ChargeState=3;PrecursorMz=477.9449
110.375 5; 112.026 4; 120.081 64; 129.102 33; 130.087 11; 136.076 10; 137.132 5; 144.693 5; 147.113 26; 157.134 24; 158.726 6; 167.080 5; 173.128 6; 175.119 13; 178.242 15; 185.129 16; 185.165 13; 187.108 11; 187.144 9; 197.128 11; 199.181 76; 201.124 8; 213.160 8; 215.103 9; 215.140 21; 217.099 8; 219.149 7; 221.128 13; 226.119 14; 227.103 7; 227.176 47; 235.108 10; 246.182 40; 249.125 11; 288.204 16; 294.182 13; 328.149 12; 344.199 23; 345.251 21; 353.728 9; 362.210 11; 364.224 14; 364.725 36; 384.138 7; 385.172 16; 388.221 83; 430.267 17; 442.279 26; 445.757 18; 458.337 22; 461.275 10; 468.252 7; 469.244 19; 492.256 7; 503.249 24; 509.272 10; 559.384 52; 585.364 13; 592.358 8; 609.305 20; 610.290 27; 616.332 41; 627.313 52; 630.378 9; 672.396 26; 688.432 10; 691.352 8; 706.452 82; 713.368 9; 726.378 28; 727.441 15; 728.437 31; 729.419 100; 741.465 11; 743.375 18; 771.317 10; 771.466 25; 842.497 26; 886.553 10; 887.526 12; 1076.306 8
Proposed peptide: KNPETGVFTLVVK, 99%
Monoisotopic mass: 1430.8133 Da
Error: -0.3 ppm
Explained intensity: 37%
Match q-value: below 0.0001
Protein: Muscle M-line assembly protein unc-89 (unc-89, O01761)
Neutral mass: 1430.813 Da
Residues the ladder does not order: K1-E4, T5-G6
Annotation:
y6: 706.452
immonium F: 120.081
b6: 627.313
y5: 559.384
y2: 246.182
y1-H2O: 129.102
b7: 726.378
b6-NH3: 610.290
y1: 147.113
int(FTL-H2O): 344.199
y4: 458.337
y3: 345.251
b6-H2O: 609.305
b4: 469.244
int(PETG): 385.172
b2-NH3: 226.119
int(PET): 328.149
y1-NH3: 130.087
int(FTL): 362.210
y6-H2O: 688.432
int(VFTL): 461.275
y6²⁺: 353.728
y3²⁺: 173.128

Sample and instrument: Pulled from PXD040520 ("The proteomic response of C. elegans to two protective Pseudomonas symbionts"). The sample is from Caenorhabditis elegans. Conditions of this sample: material: whole body; genotype: wild type; treatment: Escherichia coli OP50 (control); time: 12 h post L4 (young adult); medium: peptone-free medium plates. The proteins underwent trypsin digestion. Fragmentation by HCD; spectra measured on Orbitrap Fusion Lumos.